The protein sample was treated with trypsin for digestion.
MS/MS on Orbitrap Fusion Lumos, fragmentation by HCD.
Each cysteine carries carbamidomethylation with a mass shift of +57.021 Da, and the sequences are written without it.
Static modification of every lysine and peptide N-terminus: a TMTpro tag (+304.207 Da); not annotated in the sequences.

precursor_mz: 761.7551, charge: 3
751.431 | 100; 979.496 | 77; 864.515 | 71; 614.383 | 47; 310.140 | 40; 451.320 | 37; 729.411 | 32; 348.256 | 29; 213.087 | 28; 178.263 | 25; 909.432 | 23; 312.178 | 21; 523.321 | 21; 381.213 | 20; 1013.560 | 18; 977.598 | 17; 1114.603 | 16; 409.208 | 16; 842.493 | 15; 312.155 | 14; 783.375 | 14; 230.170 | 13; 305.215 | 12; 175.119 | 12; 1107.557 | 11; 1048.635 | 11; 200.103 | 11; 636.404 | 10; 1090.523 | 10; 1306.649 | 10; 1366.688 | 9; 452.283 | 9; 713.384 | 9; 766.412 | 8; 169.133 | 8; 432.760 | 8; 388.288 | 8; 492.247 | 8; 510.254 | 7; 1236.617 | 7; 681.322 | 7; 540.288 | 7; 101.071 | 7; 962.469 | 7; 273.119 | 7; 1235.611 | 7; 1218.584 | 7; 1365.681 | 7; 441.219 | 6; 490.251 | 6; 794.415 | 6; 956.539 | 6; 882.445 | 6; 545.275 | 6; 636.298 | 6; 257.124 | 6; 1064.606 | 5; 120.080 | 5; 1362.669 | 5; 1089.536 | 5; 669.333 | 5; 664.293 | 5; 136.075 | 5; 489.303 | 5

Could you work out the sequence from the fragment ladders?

Taking the precursor at m/z 761.7551 with its charge of 3+, we get a neutral mass of 2282.243 Da.

y ions: C-terminus first, starting mass water plus a proton (19.018):
y1 175.119: +156.101 = R
y2 312.178: +137.059 = H
y3 441.219: +129.041 = E
y4 540.288: +99.069 = V
y5 669.333: +129.045 = E
y6 783.375: +114.042 = N
y7 882.445: +99.070 = V
y8 979.496: +97.051 = P
y9 1107.557: +128.061 = Q
y10 1235.611: +128.054 = Q
y11 1306.649: +71.038 = A
Step from the final y ion to the whole peptide (MH+): 976.60 = an unresolved gap

b ions: N-terminus first, starting mass one proton (1.007):
b1 452.283: +451.276 = F with the terminal +304.21
b2 523.321: +71.038 = A
b3 636.404: +113.083 = L/I
b4 751.431: +115.027 = D
b5 864.515: +113.084 = L/I
b6 977.598: +113.083 = L/I
b7 1048.635: +71.037 = A

With a calculated mass of 2282.234 Da, FAIDLIAQQPVNEVEHR is the matched peptide. Caveat: nothing in these steps tells L from I.

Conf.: 0.99
Assigned peaks:
- 101.071: imm(Q)
- 120.080: imm(F)
- 175.119: y1
- 200.103: internal AQ
- 257.124: internal QQ
- 305.215: tag ion
- 312.178: y2
- 441.219: y3
- 452.283: b1
- 490.251: y8 2+
- 523.321: b2
- 540.288: y4
- 545.275: y9-H2O 2+
- 636.404: b3
- 669.333: y5
- 751.431: b4
- 783.375: y6
- 864.515: b5
- 882.445: y7
- 962.469: y8-NH3
- 977.598: b6
- 979.496: y8
- 1048.635: b7
- 1089.536: y9-H2O
- 1090.523: y9-NH3
- 1107.557: y9
- 1218.584: y10-NH3
- 1235.611: y10
- 1236.617: y10 M+1
- 1306.649: y11